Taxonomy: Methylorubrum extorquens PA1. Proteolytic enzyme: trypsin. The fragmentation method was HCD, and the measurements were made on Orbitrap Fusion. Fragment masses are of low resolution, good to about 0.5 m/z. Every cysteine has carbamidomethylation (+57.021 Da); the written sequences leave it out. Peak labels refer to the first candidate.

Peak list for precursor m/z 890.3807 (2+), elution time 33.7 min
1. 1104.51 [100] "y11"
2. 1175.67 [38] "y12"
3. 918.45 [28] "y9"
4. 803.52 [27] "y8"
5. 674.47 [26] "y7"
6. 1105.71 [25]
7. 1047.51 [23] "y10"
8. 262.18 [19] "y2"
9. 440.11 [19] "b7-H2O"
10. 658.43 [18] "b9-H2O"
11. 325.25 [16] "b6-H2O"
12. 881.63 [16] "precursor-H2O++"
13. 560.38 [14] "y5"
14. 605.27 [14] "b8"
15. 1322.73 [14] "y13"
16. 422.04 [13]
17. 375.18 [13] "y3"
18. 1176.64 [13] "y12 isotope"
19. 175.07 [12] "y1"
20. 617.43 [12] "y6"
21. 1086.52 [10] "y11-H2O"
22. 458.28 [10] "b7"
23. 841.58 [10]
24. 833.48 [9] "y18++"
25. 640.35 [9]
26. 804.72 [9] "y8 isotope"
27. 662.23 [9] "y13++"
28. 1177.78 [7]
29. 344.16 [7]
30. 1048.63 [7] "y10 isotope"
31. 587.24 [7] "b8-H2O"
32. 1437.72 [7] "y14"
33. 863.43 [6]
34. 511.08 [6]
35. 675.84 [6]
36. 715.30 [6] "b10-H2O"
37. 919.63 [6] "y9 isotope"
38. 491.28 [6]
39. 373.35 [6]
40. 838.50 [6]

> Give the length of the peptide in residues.
Length: 20 residues.

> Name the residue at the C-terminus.
R, that is, arginine.

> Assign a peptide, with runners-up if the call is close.
GGGGGGDFAGEDEGGGQISR, probability 99%

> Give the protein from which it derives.
Single-stranded DNA-binding protein (ssb, A0A2N9AS97), residues 118 to 137.

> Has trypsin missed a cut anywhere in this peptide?
No missed cleavages.